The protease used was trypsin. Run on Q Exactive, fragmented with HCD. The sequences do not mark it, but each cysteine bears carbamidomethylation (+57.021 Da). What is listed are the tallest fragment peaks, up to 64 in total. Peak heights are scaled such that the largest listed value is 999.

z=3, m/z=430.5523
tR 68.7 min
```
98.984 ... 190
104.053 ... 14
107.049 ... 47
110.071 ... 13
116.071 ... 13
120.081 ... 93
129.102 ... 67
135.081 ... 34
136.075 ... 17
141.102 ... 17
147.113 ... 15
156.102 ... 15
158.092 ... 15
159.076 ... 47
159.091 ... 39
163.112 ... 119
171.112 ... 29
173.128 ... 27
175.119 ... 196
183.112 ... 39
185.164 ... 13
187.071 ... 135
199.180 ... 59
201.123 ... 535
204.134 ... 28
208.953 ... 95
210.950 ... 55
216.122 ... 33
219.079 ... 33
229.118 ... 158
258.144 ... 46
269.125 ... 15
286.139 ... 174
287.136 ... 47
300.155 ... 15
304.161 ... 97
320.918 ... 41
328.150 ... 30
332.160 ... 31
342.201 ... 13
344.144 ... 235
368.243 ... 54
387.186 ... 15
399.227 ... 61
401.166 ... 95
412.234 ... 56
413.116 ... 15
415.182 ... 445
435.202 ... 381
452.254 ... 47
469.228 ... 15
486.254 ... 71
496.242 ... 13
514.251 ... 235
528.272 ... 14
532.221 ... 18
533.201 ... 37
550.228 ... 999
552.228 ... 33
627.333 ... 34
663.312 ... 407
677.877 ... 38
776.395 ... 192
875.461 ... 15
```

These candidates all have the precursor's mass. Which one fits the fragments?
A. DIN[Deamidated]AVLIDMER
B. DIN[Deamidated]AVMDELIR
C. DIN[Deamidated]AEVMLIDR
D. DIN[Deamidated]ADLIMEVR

Choose A, DIN[Deamidated]AVLIDMER. b and y ions matched to peaks: 13 for A, 7 for B, 5 for C and 5 for D.

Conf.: 99%
Identified fragments: 104.053 -> immonium M, 158.092 -> y1-NH3, 159.076 -> internal N[Deamidated]A-CO, 171.112 -> internal AV, 175.119 -> y1, 187.071 -> internal N[Deamidated]A, 201.123 -> a2, 229.118 -> b2, 286.139 -> internal N[Deamidated]AV, 287.136 -> y2-NH3, 300.155 -> internal IN[Deamidated]A, 304.161 -> y2, 332.160 -> y5^2+, 342.201 -> internal LID, 344.144 -> b3, 387.186 -> a4, 415.182 -> b4, 435.202 -> y3, 486.254 -> a5, 496.242 -> b5-H2O, 514.251 -> b5, 532.221 -> y4-H2O, 533.201 -> y4-NH3, 550.228 -> y4, 627.333 -> b6, 663.312 -> y5, 776.395 -> y6, 875.461 -> y7